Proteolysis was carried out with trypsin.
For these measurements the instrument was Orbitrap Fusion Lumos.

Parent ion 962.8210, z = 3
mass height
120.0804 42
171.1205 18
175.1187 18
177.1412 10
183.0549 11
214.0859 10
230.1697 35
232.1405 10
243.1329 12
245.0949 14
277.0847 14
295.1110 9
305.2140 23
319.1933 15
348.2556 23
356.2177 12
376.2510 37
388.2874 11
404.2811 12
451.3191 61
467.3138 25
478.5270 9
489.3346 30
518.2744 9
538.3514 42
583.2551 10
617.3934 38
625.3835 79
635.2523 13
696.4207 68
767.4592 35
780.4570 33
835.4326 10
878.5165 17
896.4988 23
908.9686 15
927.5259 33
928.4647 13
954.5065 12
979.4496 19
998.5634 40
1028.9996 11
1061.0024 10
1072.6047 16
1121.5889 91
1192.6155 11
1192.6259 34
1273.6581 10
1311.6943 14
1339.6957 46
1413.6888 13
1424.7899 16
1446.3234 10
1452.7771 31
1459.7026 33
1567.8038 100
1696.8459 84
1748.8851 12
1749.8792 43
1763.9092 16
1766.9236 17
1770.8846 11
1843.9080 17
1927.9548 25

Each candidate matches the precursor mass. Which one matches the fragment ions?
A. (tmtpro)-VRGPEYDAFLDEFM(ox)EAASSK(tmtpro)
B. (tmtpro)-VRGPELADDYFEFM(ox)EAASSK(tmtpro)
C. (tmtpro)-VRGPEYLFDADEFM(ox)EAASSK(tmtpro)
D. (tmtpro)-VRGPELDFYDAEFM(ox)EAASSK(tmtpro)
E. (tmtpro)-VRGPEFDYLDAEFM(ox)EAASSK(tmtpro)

A
Totals of matched b and y ions: 14 for A, 11 for B, 12 for C, 11 for D and 11 for E.

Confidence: very high
What each peak is:
mz,ion
451.3191,y_1
538.3514,y_2
625.3835,y_3
696.4207,y_4
767.4592,y_5
896.4988,y_6
404.2811,b_1
1121.5889,b_7
1192.6259,b_8
1339.6957,b_9
1452.7771,b_10
1567.8038,b_11
1696.8459,b_12
1843.9080,b_13
1311.6943,a_9
1424.7899,a_10
277.0847,int(M(ox)E)
295.1110,int(FM(ox))
120.0804,immonium F
305.2140,intact tag